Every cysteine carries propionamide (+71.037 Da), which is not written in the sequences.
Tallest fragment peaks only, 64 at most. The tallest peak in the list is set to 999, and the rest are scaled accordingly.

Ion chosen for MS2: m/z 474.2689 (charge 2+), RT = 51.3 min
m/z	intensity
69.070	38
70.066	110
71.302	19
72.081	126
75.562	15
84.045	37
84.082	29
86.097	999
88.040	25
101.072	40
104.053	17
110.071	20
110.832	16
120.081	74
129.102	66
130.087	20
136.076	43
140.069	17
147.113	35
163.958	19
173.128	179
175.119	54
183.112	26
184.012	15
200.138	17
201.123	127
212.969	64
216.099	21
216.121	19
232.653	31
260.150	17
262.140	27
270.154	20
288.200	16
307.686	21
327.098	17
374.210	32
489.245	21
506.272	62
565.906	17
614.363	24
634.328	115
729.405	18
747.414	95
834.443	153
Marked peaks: 86.097 -> L/I immonium; 173.128 -> a2; 834.443 -> y6; 201.123 -> b2; 634.328 -> y4; 747.414 -> y5; 506.272 -> y3; 175.119 -> y1; 101.072 -> Q immonium; 84.045 -> Q-NH3 immonium; 374.210 -> y5++; 183.112 -> b2-H2O; 489.245 -> y3-NH3; 288.200 -> y2
Putative peptide: ISLQW[Dioxidation]LR
Confidence: 0.90
Close rivals: none found
Modifications: dioxidation on W5 | Theoretical neutral mass: 946.5236 Da | Mass error: -0.4 ppm | Order not shown by the fragments: none

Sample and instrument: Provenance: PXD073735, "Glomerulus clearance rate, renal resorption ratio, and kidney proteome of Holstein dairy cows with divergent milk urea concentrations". Source organism: Bos taurus. The sample: strain: German Holstein; material: kidney cortex and medulla; medium: total mixed ration, 15% crude protein. The protease here was trypsin. Instrument used: Q Exactive HF.